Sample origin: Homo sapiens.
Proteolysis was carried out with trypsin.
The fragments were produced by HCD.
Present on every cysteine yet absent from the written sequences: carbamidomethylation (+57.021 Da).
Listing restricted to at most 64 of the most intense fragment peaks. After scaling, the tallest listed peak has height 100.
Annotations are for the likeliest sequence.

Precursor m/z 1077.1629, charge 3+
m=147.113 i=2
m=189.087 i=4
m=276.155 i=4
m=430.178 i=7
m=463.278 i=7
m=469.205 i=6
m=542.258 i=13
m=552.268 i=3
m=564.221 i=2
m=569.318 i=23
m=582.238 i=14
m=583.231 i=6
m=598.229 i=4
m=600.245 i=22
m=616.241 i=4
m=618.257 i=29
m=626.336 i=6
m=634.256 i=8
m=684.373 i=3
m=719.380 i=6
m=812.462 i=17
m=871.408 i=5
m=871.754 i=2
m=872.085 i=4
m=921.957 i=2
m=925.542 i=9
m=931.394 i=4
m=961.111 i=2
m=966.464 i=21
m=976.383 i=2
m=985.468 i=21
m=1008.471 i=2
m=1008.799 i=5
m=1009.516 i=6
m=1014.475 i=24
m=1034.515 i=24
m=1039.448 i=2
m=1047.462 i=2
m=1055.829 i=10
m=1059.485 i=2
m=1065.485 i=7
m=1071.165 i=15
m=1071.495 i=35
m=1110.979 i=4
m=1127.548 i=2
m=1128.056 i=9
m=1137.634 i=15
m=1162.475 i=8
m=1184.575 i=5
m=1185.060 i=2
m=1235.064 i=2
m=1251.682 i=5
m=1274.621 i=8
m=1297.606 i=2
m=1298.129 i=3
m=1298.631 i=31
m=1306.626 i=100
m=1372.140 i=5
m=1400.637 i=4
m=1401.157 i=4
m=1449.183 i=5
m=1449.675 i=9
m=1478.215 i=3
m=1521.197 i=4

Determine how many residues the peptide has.
Its length is 28 residues.

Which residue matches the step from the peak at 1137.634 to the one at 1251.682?
That is a gap of 114.048, so it matches asparagine (N) (residue mass 114.043).

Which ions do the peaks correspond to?
147.11 is y(1) +K, 812.46 is y(7), 925.54 is y(8) +L, 463.28 is y(8)²⁺, 1137.63 is y(10) +PD, 569.32 is y(10)²⁺, 1251.68 is y(11) +N, 626.34 is y(11)²⁺, 719.38 is y(12)²⁺ +W, 921.96 is y(15)²⁺ +FEE, 1034.52 is y(17)²⁺ +PQ, 1127.55 is y(18)²⁺ +W, 1184.58 is y(19)²⁺ +N, 1306.63 is y(21)²⁺ +PM[+15.9949], 1372.14 is y(22)²⁺ +M, 1400.64 is y(23)²⁺ +G, 1449.18 is y(24)²⁺ +P, 985.47 is y(25)³⁺ +G, 1521.20 is y(26)²⁺ +S, 1014.48 is y(26)³⁺, 189.09 is b(2) +ST, 618.26 is b(7), 976.38 is b(10) +PM[+15.9949]N, 1162.48 is b(11) +W, 1274.62 is y(21)-CH4SO²⁺, 1297.61 is y(21)-H2O²⁺, 469.21 is b(6)-H2O, 600.25 is b(7)-H2O, 1055.83 is p-CH4SO³⁺, 1071.17 is p-H2O³⁺, 1071.50 is p-NH3³⁺, 1449.68 is y(24)²⁺ iso1

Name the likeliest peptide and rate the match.
STSGPGMPM[+15.9949]NWPQFEEWNPDLPHTTTKK (probable) / STSGPGM[+15.9949]PMNWPQFEEWNPDLPHTTTKK (unlikely)